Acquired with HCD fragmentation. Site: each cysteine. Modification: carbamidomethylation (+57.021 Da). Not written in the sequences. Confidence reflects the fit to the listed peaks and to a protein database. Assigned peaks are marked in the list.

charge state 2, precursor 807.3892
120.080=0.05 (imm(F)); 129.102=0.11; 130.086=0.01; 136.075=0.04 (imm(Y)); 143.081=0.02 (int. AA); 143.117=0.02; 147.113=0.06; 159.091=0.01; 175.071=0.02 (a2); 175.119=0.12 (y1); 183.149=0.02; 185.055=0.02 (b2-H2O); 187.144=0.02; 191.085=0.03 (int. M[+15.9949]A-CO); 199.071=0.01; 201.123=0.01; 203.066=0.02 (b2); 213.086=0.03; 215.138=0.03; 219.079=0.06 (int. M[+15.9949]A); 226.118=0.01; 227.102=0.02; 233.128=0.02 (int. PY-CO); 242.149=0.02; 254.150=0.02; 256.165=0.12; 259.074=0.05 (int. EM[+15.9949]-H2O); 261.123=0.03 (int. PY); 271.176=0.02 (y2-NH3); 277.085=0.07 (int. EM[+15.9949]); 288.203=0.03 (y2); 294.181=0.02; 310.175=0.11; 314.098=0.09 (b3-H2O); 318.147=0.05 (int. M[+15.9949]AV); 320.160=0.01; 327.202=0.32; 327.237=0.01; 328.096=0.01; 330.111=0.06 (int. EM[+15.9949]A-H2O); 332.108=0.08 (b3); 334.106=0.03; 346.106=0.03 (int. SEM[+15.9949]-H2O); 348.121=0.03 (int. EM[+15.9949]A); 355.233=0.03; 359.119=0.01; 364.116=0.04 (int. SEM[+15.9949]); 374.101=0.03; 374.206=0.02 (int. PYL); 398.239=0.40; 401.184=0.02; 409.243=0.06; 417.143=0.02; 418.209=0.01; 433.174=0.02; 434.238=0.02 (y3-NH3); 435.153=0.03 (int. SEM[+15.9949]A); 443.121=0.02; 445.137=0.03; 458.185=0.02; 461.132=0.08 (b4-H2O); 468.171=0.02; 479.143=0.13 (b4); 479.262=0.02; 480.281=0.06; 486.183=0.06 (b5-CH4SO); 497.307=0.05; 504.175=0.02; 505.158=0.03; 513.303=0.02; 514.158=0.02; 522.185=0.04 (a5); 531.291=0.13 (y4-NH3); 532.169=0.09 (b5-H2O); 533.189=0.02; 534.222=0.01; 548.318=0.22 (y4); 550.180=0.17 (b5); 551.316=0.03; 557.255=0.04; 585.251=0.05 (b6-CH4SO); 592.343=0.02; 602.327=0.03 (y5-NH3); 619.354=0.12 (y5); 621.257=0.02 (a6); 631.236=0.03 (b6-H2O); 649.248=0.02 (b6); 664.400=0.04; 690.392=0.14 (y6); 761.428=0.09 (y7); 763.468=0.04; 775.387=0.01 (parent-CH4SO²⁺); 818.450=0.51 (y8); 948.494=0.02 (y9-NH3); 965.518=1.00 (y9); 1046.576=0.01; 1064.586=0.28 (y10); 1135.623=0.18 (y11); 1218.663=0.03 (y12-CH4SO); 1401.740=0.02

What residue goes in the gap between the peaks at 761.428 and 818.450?
They sit 57.022 apart, and that matches glycine (G) (residue mass 57.021).

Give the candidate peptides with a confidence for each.
DSEM[+15.9949]AVFGAAAPYLR
Reliability: high
Other candidates: n/a

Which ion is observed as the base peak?
At m/z 965.518 the ion is y9, which denotes the last 9 residues (FGAAAPYLR), charge 1+.

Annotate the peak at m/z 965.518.
m/z 965.518 corresponds to y9, i.e. the last 9 residues (FGAAAPYLR), charge 1+.

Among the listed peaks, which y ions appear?
y1, y2, y4, y5, y6, y7, y8, y9, y10 and y11.